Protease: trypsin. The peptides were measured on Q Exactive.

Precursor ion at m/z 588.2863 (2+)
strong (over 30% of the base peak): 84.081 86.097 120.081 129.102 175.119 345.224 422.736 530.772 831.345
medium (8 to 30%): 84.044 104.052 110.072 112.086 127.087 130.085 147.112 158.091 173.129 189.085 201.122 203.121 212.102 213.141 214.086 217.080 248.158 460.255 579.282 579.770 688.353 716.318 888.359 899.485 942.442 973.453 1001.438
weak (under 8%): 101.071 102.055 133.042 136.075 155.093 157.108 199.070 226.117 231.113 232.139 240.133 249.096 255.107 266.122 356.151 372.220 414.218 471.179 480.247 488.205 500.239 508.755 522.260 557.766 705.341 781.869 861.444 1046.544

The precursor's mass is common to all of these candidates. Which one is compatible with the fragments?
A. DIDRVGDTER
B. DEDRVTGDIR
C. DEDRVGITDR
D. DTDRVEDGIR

Select D (DTDRVEDGIR).

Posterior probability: 0.99
Explained peaks: 84.044 immonium E-H2O; 86.097 immonium L/I; 102.055 immonium E; 112.086 immonium R-NH3; 157.108 y1-H2O; 158.091 y1-NH3; 175.119 y1; 189.085 a2; 199.070 b2-H2O; 217.080 b2; 345.224 y3; 414.218 y7-NH3^2+; 422.736 y7^2+; 460.255 y4; 471.179 b4-NH3; 480.247 y8^2+; 488.205 b4; 522.260 y9-NH3^2+; 530.772 y9^2+; 579.282 precursor-H2O^2+; 579.770 precursor-NH3^2+; 688.353 y6; 716.318 b6; 831.345 b7; 888.359 b8; 973.453 a9; 1001.438 b9